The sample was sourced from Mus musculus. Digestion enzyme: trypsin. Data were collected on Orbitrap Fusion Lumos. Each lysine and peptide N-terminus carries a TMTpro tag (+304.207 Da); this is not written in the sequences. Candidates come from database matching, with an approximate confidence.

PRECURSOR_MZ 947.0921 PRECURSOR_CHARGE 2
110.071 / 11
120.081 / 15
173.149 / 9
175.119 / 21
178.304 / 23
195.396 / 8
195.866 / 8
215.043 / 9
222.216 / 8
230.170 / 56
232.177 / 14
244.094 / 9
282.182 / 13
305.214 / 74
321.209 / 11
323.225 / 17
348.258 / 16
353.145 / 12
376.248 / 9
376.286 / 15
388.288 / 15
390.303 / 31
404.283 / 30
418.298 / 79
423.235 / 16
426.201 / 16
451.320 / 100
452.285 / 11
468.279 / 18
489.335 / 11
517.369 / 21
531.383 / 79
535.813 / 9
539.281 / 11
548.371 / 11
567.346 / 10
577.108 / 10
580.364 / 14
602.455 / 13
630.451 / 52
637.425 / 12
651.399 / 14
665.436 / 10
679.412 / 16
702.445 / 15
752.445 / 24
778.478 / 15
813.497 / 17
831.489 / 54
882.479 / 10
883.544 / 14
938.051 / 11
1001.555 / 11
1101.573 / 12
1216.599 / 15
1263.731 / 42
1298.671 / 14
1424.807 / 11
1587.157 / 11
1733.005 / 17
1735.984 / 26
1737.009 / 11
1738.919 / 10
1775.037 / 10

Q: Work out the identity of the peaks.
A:
mz,ion
451.320,y(1) +K
580.364,y(2) +E
651.399,y(3) +A
752.445,y(4) +T
1263.731,y(9)
418.298,b(1) +I
531.383,b(2) +L
630.451,b(3) +V
390.303,a(1)
602.455,a(3)
282.182,int PAL
305.214,whole tag

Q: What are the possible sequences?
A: ILVPALMVTAEK, 0.99

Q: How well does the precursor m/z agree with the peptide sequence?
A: The m/z calculates to 947.0906, so the error is +1.6 ppm.

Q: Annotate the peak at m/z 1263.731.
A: m/z 1263.731 is assigned as y(9), that is, the last 9 residues (PALMVTAEK), charge 1+.

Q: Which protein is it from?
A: Bifunctional epoxide hydrolase 2 (Ephx2, P34914), residues 483 to 494.

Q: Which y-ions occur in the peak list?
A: y1, y2, y3, y4 and y9.